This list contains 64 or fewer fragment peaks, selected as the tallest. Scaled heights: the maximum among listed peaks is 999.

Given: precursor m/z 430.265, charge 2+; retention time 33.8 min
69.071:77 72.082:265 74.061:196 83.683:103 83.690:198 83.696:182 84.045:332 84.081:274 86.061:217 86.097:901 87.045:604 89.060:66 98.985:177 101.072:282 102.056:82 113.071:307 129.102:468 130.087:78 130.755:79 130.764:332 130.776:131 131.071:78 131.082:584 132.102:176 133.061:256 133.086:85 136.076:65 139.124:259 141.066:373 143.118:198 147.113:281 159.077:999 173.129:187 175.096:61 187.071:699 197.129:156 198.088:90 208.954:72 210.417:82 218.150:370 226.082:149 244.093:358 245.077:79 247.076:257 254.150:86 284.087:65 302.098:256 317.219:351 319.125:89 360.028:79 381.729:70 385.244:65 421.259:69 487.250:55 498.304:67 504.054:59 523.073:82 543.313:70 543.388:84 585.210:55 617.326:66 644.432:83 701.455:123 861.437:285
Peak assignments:
147.113	y1 +K
218.150	y2 +A
317.219	y3 +V
543.388	y5 +II
644.432	y6 +T
701.455	y7 +G
159.077	b2 +GT
543.313	b6
129.102	y1-H2O
130.087	y1-NH3
141.066	b2-H2O
198.088	b3-H2O
131.082	a2
421.259	prec-H2O(2+)
385.244	GTII internal
72.082	immonium V
74.061	immonium T
84.081	immonium K-NH3
86.097	immonium L/I
Assignment: GTGTIIVAK
Reliability: near certain
Alternatives: none
Modified residues: none
Molecular formula: C38H70N10O12
Matched intensity: 43%
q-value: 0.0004
Organism: Homo sapiens
Measured neutral mass: 858.515 Da
Residues whose order the peaks leave open: G1-T2

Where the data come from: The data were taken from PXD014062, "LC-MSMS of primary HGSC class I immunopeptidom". The origin of the sample is Homo sapiens. The peptides went into the measurement without being digested by a protease. Instrument for these spectra: Q Exactive HF.